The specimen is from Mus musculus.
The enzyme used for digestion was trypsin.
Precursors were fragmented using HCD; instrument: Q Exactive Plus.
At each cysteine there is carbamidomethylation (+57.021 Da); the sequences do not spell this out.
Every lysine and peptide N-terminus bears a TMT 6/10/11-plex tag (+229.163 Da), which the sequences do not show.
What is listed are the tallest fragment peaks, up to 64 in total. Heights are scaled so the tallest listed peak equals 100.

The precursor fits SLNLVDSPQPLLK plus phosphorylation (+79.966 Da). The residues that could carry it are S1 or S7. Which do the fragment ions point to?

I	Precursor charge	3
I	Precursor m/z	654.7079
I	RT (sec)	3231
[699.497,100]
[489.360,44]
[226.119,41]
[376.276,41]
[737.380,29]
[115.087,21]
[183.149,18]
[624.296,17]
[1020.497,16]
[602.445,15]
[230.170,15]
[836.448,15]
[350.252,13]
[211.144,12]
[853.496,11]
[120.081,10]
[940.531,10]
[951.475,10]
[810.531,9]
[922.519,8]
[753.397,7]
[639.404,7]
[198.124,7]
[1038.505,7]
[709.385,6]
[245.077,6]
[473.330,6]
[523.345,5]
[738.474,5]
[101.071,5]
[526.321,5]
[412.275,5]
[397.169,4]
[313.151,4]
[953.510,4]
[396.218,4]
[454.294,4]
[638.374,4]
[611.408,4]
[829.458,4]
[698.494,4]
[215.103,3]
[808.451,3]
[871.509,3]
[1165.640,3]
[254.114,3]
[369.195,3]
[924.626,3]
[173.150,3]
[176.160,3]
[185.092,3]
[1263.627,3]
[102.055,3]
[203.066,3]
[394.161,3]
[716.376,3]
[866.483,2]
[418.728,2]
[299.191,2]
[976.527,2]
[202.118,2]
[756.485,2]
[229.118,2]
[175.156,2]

b3 at 624.296, b4 at 737.380 and b5 at 836.448: consistent with S1, not with S7. S1 carries the modification: S(ph)LNLVDSPQPLLK.

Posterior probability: 0.99
Labelled peaks:
- immonium Q, 101.071
- internal PL-CO, 183.149
- internal SP, 185.092
- internal PQ-CO, 198.124
- internal DS, 203.066
- internal PL, 211.144
- internal VD, 215.103
- internal PQ, 226.119
- whole tag, 230.170
- internal SPQ, 313.151
- y4++, 350.252
- y1, 376.276
- b1, 397.169
- b2-H3PO4, 412.275
- y6-NH3++, 454.294
- y2, 489.360
- b3-H3PO4, 526.321
- y3, 602.445
- b3, 624.296
- b4-H3PO4, 639.404
- y4, 699.497
- a4, 709.385
- b4, 737.380
- b5-H3PO4, 738.474
- a5, 808.451
- y5-NH3, 810.531
- b5, 836.448
- b6-H3PO4, 853.496
- b7-H3PO4, 940.531
- b6, 951.475
- b7-H2O, 1020.497
- b7, 1038.505
- b9-H3PO4, 1165.640
- b9, 1263.627